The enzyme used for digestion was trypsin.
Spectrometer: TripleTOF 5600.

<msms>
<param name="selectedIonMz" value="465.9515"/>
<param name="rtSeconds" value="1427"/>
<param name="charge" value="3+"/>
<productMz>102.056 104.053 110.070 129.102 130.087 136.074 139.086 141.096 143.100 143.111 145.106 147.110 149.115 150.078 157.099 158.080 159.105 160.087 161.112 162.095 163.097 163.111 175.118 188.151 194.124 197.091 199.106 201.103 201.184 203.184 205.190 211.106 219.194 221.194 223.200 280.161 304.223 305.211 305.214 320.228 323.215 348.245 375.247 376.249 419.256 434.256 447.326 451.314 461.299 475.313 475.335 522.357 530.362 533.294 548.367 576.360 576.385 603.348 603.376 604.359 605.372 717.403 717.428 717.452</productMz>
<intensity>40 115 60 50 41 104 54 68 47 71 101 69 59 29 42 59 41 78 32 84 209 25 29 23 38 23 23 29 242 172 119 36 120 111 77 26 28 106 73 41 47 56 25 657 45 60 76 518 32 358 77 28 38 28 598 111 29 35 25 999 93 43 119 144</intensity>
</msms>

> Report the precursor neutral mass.
(m/z − 1.00728) × 3 = 1394.833 Da.

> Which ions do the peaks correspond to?
604.359: b3+, 376.249: b1+, 548.367: y2+, 451.314: y1+, 475.313: b2+, 717.452: b4+, 104.053: immonium M, 576.360: a3+, 305.211: tag ion, 447.326: a2+

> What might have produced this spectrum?
1. [+304.2054]-AVEIMPK[+304.2054] | firm

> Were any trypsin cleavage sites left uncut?
No site was missed.

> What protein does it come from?
Gelsolin (GSN, A0ABI7X3H6), residues 587 to 593.

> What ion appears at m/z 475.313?
The ion b2+ accounts for m/z 475.313: the first 2 residues (AV), charge 1+.

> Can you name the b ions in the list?
b1, b2, b3 and b4.